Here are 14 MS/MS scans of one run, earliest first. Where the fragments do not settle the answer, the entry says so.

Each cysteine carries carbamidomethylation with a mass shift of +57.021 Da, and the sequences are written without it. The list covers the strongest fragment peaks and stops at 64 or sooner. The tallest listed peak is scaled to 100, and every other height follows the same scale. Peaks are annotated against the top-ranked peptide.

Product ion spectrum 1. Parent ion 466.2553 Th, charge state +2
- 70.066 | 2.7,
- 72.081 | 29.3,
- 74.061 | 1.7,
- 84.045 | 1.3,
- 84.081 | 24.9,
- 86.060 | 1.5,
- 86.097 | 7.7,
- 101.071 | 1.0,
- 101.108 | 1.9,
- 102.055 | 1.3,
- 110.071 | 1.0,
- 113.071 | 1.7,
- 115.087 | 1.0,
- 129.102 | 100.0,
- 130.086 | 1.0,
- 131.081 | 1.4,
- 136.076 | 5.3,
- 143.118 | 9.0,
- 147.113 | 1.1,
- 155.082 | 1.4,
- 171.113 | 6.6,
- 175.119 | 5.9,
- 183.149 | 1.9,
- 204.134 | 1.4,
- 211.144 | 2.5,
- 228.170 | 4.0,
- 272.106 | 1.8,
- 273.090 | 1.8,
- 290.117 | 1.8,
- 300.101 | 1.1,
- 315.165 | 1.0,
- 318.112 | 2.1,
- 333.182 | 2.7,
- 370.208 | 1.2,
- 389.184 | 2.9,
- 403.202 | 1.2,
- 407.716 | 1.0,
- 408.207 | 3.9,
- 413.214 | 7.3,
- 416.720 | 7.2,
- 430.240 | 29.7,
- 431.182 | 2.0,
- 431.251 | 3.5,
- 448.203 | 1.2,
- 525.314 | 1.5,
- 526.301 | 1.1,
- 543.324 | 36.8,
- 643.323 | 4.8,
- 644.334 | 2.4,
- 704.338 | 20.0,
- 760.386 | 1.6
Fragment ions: 147.113 = y1; 204.134 = y2; 333.182 = y3; 448.203 = y4; 760.386 = y8; 171.113 = b2; 370.208 = b5; 129.102 = y1-H2O; 130.086 = y1-NH3; 315.165 = y3-H2O; 431.182 = y4-NH3; 143.118 = a2; 72.081 = Imm-V; 84.045 = Imm-E-H2O; 84.081 = Imm-K-NH3; 86.097 = Imm-L/I; 101.108 = Imm-K; 102.055 = Imm-E
Peptide call: VAAGALDEGK picked at isotope +1 - moderate

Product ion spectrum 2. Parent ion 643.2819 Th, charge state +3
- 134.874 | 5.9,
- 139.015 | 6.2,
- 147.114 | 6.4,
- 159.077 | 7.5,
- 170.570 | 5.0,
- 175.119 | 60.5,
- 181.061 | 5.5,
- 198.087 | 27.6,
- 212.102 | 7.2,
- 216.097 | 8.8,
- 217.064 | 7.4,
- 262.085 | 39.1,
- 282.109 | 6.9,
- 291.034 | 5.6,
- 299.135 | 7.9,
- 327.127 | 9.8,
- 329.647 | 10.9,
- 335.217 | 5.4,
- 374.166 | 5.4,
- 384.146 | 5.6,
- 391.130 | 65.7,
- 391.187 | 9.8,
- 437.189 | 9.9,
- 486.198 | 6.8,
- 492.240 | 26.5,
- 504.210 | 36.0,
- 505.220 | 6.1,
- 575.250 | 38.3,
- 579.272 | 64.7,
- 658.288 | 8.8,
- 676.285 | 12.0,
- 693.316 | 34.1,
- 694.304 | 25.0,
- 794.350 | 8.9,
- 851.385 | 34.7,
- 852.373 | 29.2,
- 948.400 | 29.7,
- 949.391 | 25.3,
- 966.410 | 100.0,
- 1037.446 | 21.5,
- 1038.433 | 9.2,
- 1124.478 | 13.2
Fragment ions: 175.119 = y1; 391.187 = y3; 492.240 = y4; 579.272 = y5; 693.316 = y6; 794.350 = y7; 851.385 = y8; 966.410 = y9; 1037.446 = y10; 1124.478 = y11; 262.085 = b2; 391.130 = b3; 504.210 = b4; 575.250 = b5; 676.285 = b6; 374.166 = y3-NH3; 948.400 = y9-H2O; 949.391 = y9-NH3; 198.087 = b2-CH4SO; 327.127 = b3-CH4SO; 486.198 = b4-H2O; 658.288 = b6-H2O; 159.077 = int. SA; 216.097 = int. QS
Peptide call: M[+15.9949]NELATQSAN[+0.9840]GTNSTTDR - strong

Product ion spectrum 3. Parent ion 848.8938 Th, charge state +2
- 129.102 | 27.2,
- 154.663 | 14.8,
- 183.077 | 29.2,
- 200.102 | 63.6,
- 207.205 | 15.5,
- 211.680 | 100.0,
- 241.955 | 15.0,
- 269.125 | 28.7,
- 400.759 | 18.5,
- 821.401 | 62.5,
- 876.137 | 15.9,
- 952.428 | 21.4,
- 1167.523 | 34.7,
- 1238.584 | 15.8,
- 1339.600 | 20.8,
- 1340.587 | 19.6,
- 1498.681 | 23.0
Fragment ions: 821.401 = y8; 952.428 = y9; 1167.523 = y11; 1238.584 = y12; 1339.600 = y13; 200.102 = b2; 129.102 = y1-H2O; 183.077 = b2-NH3; 269.125 = b3-H2O
Peptide call: AQSATASQMSSLSDANK - moderate; or AQSATAAQM[+15.9949]SSLSDANK - very weak
Different peptides fit this precursor.

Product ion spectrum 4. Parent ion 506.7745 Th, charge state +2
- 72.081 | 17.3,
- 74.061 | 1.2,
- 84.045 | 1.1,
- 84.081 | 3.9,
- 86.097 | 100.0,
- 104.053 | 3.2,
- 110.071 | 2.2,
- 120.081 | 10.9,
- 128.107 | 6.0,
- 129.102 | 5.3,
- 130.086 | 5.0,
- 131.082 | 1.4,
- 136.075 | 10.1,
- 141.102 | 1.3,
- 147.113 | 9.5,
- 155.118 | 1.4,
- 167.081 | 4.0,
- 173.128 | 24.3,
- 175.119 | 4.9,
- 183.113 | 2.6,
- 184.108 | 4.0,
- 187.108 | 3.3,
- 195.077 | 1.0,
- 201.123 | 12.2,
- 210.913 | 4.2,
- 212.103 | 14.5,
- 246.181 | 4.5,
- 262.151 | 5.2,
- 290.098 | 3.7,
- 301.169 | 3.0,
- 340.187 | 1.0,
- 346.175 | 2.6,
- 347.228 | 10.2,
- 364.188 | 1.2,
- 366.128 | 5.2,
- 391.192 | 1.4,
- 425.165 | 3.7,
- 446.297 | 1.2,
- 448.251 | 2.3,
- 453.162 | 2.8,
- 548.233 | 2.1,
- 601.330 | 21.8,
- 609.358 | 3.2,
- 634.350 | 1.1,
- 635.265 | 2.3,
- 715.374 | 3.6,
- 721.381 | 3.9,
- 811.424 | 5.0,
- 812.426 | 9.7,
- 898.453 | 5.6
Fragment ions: 147.113 = y1; 246.181 = y2; 347.228 = y3; 446.297 = y4; 609.358 = y5; 811.424 = y7; 898.453 = y8; 201.123 = b2; 129.102 = y1-H2O; 130.086 = y1-NH3; 183.113 = b2-H2O; 548.233 = b5-H2O; 173.128 = a2; 290.098 = int. SSD; 346.175 = int. YVT-H2O; 364.188 = int. YVT; 366.128 = int. SDY; 453.162 = int. SSDY; 72.081 = Imm-V; 74.061 = Imm-T; 84.081 = Imm-K-NH3; 86.097 = Imm-L/I; 136.075 = Imm-Y; 812.426 = y7 iso1
Peptide call: ISSDYVTVK picked at isotope +1 - very strong

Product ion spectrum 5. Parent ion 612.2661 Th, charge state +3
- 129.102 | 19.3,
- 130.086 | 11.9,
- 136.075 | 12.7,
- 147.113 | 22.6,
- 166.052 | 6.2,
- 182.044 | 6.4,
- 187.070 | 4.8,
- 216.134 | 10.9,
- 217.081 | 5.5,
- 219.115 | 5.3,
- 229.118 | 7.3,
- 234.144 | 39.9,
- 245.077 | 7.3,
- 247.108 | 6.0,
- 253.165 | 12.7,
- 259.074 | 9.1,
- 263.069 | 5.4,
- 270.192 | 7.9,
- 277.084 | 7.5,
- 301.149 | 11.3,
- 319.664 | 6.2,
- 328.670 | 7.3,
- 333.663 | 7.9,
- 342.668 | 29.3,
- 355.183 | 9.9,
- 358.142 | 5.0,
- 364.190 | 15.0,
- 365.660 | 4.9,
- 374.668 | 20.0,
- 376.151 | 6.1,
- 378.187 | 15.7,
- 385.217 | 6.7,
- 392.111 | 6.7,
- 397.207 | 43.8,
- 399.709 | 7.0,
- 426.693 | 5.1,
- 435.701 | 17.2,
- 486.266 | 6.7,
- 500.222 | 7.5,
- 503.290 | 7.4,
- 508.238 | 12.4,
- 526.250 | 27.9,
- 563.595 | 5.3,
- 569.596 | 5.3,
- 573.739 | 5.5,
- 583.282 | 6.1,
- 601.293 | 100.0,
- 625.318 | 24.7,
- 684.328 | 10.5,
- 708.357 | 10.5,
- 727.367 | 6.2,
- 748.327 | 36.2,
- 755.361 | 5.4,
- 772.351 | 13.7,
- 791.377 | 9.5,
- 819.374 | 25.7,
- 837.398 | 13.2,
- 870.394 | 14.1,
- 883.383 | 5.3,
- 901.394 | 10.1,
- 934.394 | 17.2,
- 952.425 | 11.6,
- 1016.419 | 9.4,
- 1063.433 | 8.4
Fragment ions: 901.394 = y8; 1016.419 = y9; 772.351 = y14^2+; 819.374 = b8; 934.394 = b9; 883.383 = y8-H2O; 870.394 = b9-CH4SO; 791.377 = a8
Peptide call: SGM[+15.9949]QEAAKDDSFASDFL - very weak; or SEQLEEAM[+15.9949]NAHSEESK - very weak
Different peptides fit this precursor.

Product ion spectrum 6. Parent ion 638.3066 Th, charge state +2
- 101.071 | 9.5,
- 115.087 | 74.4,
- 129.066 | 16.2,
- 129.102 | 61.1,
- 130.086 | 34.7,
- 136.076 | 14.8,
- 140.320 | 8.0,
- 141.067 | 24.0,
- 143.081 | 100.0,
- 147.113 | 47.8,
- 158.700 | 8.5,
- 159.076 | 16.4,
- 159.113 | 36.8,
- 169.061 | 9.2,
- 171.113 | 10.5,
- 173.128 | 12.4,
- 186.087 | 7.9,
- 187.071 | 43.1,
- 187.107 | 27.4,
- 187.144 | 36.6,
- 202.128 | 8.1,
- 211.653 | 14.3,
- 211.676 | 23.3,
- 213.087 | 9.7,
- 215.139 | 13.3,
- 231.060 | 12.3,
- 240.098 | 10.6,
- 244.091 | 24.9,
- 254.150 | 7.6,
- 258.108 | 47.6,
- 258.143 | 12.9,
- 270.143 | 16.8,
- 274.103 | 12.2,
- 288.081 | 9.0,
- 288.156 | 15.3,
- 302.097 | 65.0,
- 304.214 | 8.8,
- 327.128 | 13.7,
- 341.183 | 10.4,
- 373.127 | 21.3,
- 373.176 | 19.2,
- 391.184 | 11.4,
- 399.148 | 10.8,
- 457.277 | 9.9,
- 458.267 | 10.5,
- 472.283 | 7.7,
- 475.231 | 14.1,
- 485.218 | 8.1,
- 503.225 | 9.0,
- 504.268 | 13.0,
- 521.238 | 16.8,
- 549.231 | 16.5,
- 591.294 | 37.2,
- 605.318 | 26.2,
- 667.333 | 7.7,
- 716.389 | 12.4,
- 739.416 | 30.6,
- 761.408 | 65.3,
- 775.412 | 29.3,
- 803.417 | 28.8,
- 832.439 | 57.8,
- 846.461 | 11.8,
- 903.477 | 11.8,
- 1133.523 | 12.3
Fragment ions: 147.113 = y1; 391.184 = y3; 504.268 = y4; 591.294 = y5; 761.408 = y7; 832.439 = y8; 903.477 = y9; 1133.523 = y11; 143.081 = b2; 258.108 = b3; 129.102 = y1-H2O; 130.086 = y1-NH3; 258.143 = y2-H2O; 373.176 = y3-H2O; 240.098 = b3-H2O; 115.087 = a2; 302.097 = int. ADD
Peptide call: AADDAAGLSIS[+27.9949]EK - strong

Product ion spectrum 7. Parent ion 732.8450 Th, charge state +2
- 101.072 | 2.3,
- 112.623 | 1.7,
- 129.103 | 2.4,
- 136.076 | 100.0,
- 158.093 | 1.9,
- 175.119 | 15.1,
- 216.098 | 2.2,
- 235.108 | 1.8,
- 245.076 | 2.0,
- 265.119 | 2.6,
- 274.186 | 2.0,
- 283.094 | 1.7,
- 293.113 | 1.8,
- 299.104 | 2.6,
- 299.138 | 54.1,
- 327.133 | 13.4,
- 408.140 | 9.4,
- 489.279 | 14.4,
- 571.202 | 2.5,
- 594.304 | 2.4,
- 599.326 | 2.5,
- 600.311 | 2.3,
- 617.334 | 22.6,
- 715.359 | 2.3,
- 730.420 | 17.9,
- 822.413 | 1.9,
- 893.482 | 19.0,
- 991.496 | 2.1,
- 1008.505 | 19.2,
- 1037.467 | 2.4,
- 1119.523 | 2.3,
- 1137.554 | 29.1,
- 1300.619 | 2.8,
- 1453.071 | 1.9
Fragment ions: 175.119 = y1; 274.186 = y2; 489.279 = y4; 617.334 = y5; 730.420 = y6; 893.482 = y7; 1008.505 = y8; 1137.554 = y9; 1300.619 = y10; 327.133 = b2; 571.202 = b4; 158.093 = y1-NH3; 599.326 = y5-H2O; 600.311 = y5-NH3; 991.496 = y8-NH3; 299.138 = a2; 216.098 = int. QS; 245.076 = int. ED; 265.119 = int. YE-CO; 293.113 = int. YE; 408.140 = int. YED; 101.072 = Imm-Q; 136.076 = Imm-Y
Peptide call: YYEDYIQSQVR picked at isotope +1 - very strong

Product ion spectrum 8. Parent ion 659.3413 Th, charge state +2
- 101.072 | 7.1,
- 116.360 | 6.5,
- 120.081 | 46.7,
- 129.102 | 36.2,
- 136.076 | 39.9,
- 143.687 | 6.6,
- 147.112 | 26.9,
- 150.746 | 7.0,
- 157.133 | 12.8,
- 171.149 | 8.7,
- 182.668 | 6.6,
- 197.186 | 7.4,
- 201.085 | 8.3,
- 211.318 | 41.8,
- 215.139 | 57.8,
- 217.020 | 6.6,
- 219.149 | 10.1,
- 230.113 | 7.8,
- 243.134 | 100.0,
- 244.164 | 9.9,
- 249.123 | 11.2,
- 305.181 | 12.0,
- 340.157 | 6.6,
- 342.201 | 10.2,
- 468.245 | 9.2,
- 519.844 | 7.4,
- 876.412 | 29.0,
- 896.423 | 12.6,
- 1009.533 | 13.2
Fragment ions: 147.112 = y1; 305.181 = y3; 468.245 = y4; 876.412 = y8; 243.134 = b2; 342.201 = b3; 129.102 = y1-H2O; 215.139 = a2; 136.076 = Imm-Y
Peptide call: LEVVGSYTYTGK picked at isotope +1 - very strong

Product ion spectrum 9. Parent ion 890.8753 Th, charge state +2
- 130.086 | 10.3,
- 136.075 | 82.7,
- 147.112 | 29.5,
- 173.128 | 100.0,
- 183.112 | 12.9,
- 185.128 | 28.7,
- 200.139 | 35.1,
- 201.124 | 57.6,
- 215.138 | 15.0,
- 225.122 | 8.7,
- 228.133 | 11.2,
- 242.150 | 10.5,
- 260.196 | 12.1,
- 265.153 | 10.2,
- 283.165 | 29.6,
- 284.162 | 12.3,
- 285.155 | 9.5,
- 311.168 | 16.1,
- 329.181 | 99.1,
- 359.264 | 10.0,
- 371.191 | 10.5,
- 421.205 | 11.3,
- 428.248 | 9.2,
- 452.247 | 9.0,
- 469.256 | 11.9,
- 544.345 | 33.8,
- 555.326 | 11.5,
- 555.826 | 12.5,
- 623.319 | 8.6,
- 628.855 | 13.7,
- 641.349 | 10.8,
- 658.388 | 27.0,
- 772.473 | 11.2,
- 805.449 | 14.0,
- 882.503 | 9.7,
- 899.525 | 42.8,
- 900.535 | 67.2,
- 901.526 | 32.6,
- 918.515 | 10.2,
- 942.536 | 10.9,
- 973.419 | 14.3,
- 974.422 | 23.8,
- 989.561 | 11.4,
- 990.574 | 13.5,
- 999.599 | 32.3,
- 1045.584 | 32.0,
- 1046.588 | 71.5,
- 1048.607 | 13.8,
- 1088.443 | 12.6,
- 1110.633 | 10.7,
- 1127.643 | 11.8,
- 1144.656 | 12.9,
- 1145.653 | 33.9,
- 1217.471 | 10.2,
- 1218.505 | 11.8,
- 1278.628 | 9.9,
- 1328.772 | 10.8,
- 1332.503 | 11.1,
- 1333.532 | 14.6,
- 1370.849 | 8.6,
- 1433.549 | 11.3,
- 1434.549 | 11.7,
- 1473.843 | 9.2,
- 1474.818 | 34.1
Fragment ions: 469.256 = y3; 973.419 = y7; 1088.443 = y8; 1217.471 = y9; 1332.503 = y10; 1433.549 = y11; 185.128 = b2; 136.075 = Imm-Y; 1434.549 = y11 iso1
Peptide call: IAYTDEDTNECFFR - strong

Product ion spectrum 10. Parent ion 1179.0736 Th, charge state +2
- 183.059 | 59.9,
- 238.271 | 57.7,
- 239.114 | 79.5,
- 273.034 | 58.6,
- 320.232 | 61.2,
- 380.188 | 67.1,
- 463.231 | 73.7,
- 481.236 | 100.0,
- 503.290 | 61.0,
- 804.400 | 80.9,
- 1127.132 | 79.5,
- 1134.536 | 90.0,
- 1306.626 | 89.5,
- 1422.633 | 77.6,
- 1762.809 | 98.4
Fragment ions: 1306.626 = y12; 1762.809 = y16; 380.188 = b3; 481.236 = b4; 463.231 = b4-H2O; 804.400 = b7-H2O; 239.114 = int. HT
Peptide call: LEHTINNLDNVVENTTSAESR picked at isotope +1 - weak

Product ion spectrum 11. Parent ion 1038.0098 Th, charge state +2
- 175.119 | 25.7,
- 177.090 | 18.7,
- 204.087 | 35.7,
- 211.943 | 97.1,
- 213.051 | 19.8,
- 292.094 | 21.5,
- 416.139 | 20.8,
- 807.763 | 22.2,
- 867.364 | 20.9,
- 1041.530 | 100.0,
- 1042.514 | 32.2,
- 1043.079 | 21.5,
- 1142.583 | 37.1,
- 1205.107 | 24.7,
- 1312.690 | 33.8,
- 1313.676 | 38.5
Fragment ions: 175.119 = y1; 1041.530 = y9; 1142.583 = y10; 1312.690 = y12
Peptide call: AIM[+15.9949]DSDLGITPENNGEIIR picked at isotope +1 - weak

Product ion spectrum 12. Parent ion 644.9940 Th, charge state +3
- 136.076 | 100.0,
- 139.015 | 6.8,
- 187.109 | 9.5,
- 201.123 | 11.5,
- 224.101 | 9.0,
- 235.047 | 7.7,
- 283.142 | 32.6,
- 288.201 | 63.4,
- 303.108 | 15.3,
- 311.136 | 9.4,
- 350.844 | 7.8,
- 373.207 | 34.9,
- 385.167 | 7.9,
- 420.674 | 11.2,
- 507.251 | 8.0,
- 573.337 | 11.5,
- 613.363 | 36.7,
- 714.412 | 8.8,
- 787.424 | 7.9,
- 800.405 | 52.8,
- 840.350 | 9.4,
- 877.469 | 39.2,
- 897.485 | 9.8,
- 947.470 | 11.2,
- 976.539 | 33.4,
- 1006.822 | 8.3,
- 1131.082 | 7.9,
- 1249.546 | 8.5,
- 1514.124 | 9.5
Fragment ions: 288.201 = y2; 613.363 = y5; 714.412 = y6; 877.469 = y7; 976.539 = y8; 283.142 = b3; 840.350 = b9-H2O; 385.167 = int. PASE; 136.076 = Imm-Y
Peptide call: NPASESGQSVVYTPIDIR - strong

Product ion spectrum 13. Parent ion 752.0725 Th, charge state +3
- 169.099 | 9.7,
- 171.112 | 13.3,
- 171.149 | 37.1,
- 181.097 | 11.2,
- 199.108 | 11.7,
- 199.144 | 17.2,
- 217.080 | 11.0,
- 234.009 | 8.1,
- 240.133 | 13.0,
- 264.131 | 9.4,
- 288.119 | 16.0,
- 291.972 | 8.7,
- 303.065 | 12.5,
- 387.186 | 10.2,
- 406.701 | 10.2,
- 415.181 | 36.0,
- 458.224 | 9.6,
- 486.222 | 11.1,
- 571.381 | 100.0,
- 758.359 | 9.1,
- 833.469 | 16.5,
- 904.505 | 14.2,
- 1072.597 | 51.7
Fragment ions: 571.381 = y5; 833.469 = y7; 904.505 = y8; 1072.597 = y10; 199.144 = b2; 171.149 = a2; 171.112 = int. PT-CO; 181.097 = int. PT-H2O; 199.108 = int. PT; 217.080 = int. SE; 240.133 = int. APA; 288.119 = int. SEA; 387.186 = int. VSEA; 415.181 = int. PTTD
Peptide call: VVSEAPLPTTDAPAAFDPTLLK picked at isotope +1 - weak

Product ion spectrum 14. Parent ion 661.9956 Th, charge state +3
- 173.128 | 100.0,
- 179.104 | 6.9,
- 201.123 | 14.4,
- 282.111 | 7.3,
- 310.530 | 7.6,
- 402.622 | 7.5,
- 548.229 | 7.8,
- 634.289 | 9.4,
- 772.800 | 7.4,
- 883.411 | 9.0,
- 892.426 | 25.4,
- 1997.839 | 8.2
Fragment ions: none
Peptide call: unidentified

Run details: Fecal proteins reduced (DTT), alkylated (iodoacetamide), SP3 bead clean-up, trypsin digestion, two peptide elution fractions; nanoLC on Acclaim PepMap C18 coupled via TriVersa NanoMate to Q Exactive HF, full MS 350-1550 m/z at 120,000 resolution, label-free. Experimental condition: organism: human gut metagenome; material: feces; clinical group: idiopathic REM sleep behaviour disorder. The proteins had been digested by trypsin. Spectrometer: Q Exactive HF.